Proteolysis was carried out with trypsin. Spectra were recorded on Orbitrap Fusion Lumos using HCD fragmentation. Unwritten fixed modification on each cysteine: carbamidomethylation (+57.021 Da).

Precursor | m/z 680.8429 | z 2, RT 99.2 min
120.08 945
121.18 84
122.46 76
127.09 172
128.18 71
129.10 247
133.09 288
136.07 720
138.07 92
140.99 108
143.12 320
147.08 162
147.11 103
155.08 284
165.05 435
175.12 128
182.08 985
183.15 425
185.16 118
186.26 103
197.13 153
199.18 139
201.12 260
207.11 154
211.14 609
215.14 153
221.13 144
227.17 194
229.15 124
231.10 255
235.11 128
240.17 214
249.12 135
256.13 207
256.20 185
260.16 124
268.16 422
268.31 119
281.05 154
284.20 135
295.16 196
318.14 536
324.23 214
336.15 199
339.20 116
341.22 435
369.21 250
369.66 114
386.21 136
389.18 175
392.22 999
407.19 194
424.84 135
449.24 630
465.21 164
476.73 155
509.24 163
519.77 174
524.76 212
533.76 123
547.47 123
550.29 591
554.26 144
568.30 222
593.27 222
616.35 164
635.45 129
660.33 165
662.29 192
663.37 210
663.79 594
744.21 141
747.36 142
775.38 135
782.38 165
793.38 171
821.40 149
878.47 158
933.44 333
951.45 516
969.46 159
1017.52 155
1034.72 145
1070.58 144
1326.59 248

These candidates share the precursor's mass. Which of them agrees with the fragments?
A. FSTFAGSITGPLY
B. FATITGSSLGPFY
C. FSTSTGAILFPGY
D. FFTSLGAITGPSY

It is A, FSTFAGSITGPLY. Matched fragment ions of the b and y series: 11 for A, 2 for B, 4 for C and 2 for D.

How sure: almost certain, 99%
Labelled peaks: 120.08 is imm(F) | 136.07 is imm(Y) | 182.08 is y1+ | 207.11 is a2+ | 235.11 is b2+ | 256.13 is int TGP | 268.16 is int GPL | 295.16 is y2+ | 318.14 is b3-H2O+ | 336.15 is b3+ | 369.21 is int ITGP | 392.22 is y3+ | 407.19 is int STFA | 449.24 is y4+ | 465.21 is b4-H2O+ | 550.29 is y5+ | 554.26 is b5+ | 593.27 is b6-H2O+ | 663.37 is y6+ | 793.38 is b8-H2O+ | 878.47 is y9+ | 951.45 is b10-H2O+ | 969.46 is b10+